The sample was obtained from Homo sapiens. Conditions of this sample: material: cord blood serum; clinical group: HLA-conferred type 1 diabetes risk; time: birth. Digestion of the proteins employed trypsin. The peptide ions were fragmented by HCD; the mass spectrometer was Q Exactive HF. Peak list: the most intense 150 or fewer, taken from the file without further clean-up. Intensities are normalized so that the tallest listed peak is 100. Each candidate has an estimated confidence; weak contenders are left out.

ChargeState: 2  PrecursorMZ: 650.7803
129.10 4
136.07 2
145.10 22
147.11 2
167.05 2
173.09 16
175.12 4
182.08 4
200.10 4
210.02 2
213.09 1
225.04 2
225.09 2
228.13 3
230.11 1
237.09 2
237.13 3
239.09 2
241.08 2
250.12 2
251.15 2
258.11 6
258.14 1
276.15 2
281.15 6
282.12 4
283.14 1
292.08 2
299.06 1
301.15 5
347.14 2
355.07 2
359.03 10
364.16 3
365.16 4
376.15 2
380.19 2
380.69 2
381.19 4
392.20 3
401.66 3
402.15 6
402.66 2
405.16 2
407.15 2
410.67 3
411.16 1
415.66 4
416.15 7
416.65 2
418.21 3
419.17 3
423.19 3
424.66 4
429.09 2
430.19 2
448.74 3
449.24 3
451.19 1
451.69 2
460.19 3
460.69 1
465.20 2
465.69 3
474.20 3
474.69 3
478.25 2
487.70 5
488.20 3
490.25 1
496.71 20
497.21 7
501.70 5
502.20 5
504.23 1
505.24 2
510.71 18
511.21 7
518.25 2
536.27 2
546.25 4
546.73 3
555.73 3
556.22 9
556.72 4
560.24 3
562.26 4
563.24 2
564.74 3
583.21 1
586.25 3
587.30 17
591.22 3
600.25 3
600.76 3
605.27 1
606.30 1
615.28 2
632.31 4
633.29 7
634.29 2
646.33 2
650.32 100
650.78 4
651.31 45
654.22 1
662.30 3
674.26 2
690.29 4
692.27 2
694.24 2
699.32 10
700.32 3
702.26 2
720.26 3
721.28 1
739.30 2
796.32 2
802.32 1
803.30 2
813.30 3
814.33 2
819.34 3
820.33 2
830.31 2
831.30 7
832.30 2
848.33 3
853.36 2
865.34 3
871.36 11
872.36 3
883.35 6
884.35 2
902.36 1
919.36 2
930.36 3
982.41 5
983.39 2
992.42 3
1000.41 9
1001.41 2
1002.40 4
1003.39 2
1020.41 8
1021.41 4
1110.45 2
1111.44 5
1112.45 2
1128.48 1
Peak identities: 136.07 = imm(Y) | 145.10 = a2 | 173.09 = b2 | 182.08 = y1 | 200.10 = internal AQ | 225.09 = internal SH | 230.11 = internal QE-CO | 237.13 = internal HV | 258.11 = internal QE | 281.15 = y2 | 282.12 = internal HGS | 283.14 = b3-H2O | 301.15 = b3 | 381.19 = internal GSHV | 418.21 = y3 | 430.19 = b4 | 501.70 = b10-H2O^2 | 502.20 = b10-H2O^2 13C | 505.24 = y4 | 510.71 = b10^2 | 511.21 = b10^2 13C | 555.73 = y10-H2O^2 | 556.22 = y10-NH3^2 | 556.72 = y10-NH3^2 13C | 560.24 = b11^2 | 562.26 = y5 | 564.74 = y10^2 | 600.25 = y11^2 | 600.76 = y11^2 13C | 650.78 = precursor^2 | 699.32 = y6 | 700.32 = y6 13C | 739.30 = b7 | 796.32 = b8 | 853.36 = y8-H2O | 865.34 = b9-H2O | 871.36 = y8 | 872.36 = y8 13C | 883.35 = b9 | 884.35 = b9 13C | 982.41 = y9-H2O | 992.42 = a10 | 1000.41 = y9 | 1001.41 = y9 13C | 1002.40 = b10-H2O | 1003.39 = b10-NH3 | 1020.41 = b10 | 1021.41 = b10 13C | 1110.45 = y10-H2O | 1111.44 = y10-NH3 | 1112.45 = y10-NH3 13C
Sequence: TAQEGDHGSHVY
Certainty: 99%
Modifications: none
Molecular formula: C54H77N17O21
Calculated monoisotopic mass: 1299.5480 Da
Mass error: -1.5 ppm
Backbone bonds with an ion: 10 of 11
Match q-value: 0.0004
Protein's organism: Homo sapiens
Cleavage: one end was not made by the enzyme